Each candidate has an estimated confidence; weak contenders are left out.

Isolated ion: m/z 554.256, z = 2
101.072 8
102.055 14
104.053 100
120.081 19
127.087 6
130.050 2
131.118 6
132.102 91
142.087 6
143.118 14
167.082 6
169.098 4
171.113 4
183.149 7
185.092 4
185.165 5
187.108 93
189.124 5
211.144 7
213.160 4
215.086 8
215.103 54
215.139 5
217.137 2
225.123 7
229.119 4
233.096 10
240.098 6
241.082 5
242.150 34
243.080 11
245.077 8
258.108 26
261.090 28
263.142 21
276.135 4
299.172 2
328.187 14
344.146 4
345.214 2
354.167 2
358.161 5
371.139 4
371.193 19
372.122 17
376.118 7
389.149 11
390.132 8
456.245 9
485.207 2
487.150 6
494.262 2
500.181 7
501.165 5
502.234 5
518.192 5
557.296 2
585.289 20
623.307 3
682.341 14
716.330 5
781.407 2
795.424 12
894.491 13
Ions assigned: {"132.102": "y1", "263.142": "y2", "215.103": "b2", "328.187": "b3", "456.245": "b4", "585.289": "b5", "716.330": "b6", "187.108": "a2", "557.296": "a5", "185.165": "internal VL-CO", "213.160": "internal VL", "233.096": "internal EM-CO", "240.098": "internal QE-H2O", "242.150": "internal LQ", "243.080": "internal EM-H2O", "258.108": "internal QE", "261.090": "internal EM", "371.139": "internal QEM-H2O", "371.193": "internal LQE", "372.122": "internal EME-H2O", "389.149": "internal QEM", "390.132": "internal EME", "502.234": "internal LQEM", "518.192": "internal QEME", "101.072": "immonium Q", "102.055": "immonium E", "104.053": "immonium M"}
Plausible peptides:
* DVLQEMEML, probability 0.99
Mods: none | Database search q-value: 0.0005 | Source protein: Vesicle-fusing ATPase (NSF, P46459) | Species: Homo sapiens | Termini: one end was not made by the enzyme | Order not shown by the fragments: D1-V2

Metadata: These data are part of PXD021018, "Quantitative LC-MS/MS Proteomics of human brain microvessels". This sample is of Homo sapiens origin. The sample: material: brain microvessels; extract: tryptic peptides (FASP). The proteins underwent trypsin digestion. Mass spectrometer Q Exactive HF, fragmentation HCD.